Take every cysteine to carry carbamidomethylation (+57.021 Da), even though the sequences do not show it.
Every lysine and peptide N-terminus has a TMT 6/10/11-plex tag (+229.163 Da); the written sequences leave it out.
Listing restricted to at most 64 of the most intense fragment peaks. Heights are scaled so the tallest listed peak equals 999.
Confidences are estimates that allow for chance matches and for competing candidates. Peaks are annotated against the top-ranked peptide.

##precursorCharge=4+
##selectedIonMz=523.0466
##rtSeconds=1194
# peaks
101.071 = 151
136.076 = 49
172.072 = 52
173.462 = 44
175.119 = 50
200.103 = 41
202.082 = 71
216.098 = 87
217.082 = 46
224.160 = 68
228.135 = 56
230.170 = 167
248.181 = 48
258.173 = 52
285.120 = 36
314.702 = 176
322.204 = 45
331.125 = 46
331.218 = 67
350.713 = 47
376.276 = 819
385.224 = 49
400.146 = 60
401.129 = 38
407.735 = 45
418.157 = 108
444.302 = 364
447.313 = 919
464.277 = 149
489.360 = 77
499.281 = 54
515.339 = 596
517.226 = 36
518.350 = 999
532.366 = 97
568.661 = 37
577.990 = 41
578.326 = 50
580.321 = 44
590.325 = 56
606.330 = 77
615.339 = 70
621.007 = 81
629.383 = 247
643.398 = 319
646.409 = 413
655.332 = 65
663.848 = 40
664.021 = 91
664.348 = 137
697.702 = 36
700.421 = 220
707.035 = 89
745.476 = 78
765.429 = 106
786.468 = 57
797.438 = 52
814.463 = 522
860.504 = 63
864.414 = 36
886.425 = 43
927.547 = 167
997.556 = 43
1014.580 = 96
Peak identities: y1 (376.28) | y2 (447.31) | y2++ (224.16) | y3 (518.35) | y4 (646.41) | y5 (745.48) | y6 (860.50) | b1 (331.22) | b2 (444.30) | b3 (515.34) | b4 (643.40) | b5 (700.42) | b6 (814.46) | b7 (927.55) | b8 (1014.58) | y4-NH3 (629.38) | b6-NH3 (797.44) | b8-NH3 (997.56) | a6 (786.47) | int(GN) (172.07) | int(AQ) (200.10) | int(SN) (202.08) | int(NT) (216.10) | int(TD) (217.08) | int(NL) (228.14) | int(NTD) (331.13) | int(SNTD) (418.16) | imm Q (101.07) | whole tag (230.17)
Matches:
* TIAQGNLSNTDVQAAK (prob. 99%)
Chemical formula: C83[13C]8H155N23[15N]2O30
Calculated mass: 2088.1581 Da
Bond coverage: 14 of 15
Species: Homo sapiens
Precursor neutral mass: 2088.157 Da
Residues the ladder does not order: N9-T10

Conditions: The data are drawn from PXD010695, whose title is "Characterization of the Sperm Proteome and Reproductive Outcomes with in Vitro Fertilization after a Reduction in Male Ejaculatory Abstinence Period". Sample origin: Homo sapiens. Conditions of this sample: material: sperm from semen; clinical group: normal. Protein cleavage by trypsin. The peptide ions were fragmented by HCD; the mass spectrometer was Orbitrap Fusion.